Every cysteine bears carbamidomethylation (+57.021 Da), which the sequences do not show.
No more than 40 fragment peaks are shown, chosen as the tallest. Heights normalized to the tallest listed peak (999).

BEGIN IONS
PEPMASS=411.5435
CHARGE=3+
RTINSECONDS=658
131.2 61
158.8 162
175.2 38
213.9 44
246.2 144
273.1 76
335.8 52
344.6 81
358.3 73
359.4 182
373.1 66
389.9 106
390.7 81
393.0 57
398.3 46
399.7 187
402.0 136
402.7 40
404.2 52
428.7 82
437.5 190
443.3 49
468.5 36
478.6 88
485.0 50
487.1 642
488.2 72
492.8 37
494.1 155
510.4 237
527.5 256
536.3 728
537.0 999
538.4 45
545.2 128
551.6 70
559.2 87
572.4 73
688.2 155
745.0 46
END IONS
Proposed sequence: KVEDSEGEIAR (99%)
Mods: none
Formula: C50H85N15O21
Source protein: Phosphoenolpyruvate-protein phosphotransferase (C8U37_10192, A0A2T5IR09)
Location: 33-43
Protein's organism: Trichococcus patagoniensis
Order not fixed by the main ion series: K1-S5, A10-R11
Labelled peaks: 246.2 y2; 545.2 y5; 273.1 y5^2; 559.2 b5; 688.2 b6; 344.6 b6^2; 373.1 b7^2; 437.5 b8^2; 428.7 b8-18^2; 494.1 b9^2 or y9-18^2

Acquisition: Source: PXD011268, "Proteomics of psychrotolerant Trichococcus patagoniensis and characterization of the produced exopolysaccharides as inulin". The sample comes from Trichococcus patagoniensis. Sample details: strain: DSM 18806T; material: cells; treatment: growth at 30 °C; extract: French press lysate, in-gel tryptic digest; fraction: gel slice c. The proteins were cleaved with trypsin. Acquisition: CID on LTQ Orbitrap. Expect fragment mass errors of up to 0.5 m/z.